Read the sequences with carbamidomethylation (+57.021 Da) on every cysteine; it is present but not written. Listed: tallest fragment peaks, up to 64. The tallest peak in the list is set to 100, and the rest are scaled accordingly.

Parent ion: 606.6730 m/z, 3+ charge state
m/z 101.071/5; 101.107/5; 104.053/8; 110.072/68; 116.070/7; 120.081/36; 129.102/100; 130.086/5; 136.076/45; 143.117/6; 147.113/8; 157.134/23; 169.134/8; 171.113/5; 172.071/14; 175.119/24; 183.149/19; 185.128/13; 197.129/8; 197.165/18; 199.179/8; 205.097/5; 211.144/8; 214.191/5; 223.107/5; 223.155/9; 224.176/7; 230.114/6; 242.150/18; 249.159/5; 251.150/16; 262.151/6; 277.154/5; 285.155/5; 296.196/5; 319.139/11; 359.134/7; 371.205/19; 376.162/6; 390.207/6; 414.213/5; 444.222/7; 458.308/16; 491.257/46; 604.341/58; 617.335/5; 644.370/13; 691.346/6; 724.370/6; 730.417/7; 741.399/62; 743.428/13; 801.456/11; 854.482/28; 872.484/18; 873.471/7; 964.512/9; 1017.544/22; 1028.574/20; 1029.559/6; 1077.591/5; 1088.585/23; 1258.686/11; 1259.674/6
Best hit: KINGFGLAYLHLTQSR [0.99]
Precursor error: +1.3 ppm
Explained intensity: 67%
Cleavages seen: 11 of 15
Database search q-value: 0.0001
Protein: 12-oxophytodienoate reductase 1 (mig-3, Q7RWB4)
Location: 255-270
Precursor neutral mass: 1816.997 Da
Stretches of unproven order: K1-F5
Fragment matches: 175.119 [y1+], 262.151 [y2+], 390.207 [y3+], 491.257 [y4+], 604.341 [y5+], 741.399 [y6+], 371.205 [y6++], 854.482 [y7+], 1017.544 [y8+], 1088.585 [y9+], 1258.686 [y11+], 617.335 [b6+], 730.417 [b7+], 801.456 [b8+], 964.512 [b9+], 1077.591 [b10+], 724.370 [y6-NH3+], 224.176 [b2-H2O+], 101.107 [a1+], 214.191 [a2+], 143.117 [int GL-CO], 157.134 [int LA-CO], 171.113 [int GL], 172.071 [int NG], 185.128 [int LA], 205.097 [int GF], 223.155 [int LH-CO], 230.114 [int TQ], 242.150 [int GLA], 249.159 [int YL-CO], 251.150 [int LH], 277.154 [int YL], 285.155 [int ING], 319.139 [int NGF], 376.162 [int NGFG], 414.213 [int YLH], 101.071 [imm. Q], 110.072 [imm. H], 120.081 [imm. F], 136.076 [imm. Y]

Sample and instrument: The sample material stems from Neurospora crassa. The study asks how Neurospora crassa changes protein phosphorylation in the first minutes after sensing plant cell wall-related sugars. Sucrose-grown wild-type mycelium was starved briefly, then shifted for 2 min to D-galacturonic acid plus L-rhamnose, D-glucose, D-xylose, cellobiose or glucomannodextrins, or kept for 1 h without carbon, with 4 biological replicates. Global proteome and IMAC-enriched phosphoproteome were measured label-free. Sample conditions: strain: FGSC 2489; genotype: wild type; medium: Vogel's salts, pre-grown on 2% sucrose; treatment: glucomannodextrins; dose: 2 mM; time: 2 minute. Digestion: trypsin. Which instrument? Q Exactive.